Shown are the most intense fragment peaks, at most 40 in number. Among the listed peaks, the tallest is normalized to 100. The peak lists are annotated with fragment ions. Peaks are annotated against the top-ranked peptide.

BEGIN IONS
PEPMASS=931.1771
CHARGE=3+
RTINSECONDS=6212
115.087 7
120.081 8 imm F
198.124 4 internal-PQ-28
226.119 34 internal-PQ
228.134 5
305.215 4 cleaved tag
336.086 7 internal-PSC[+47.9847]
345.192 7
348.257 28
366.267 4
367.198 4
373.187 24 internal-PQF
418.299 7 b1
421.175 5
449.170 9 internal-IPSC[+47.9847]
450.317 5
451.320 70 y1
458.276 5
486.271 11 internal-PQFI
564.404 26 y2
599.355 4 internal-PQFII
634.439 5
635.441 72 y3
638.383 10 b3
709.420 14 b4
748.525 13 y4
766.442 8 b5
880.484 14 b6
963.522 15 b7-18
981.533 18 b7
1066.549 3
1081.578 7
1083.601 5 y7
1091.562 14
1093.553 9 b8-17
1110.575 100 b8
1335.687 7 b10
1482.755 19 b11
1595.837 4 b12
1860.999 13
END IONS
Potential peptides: {"[+304.2071]-LGYAGNTEPQFIIPSC[+47.9847]IAIK[+304.2071]": "85%"}
Molecular formula: C114[13C]14H205N25[15N]4O37S
Calculated monoisotopic mass: 2790.5123 Da
Cleavages seen: 15 of 19
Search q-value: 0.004
Source protein: Actin-related protein 3 (Actr3, Q4V7C7)
Residues: 19-38
Taxon: Rattus norvegicus

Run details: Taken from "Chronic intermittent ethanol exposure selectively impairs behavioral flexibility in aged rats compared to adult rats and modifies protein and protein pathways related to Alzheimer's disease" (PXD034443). The sample was obtained from Rattus norvegicus. Proteins were subjected to digestion with trypsin. Instrument | Q Exactive HF.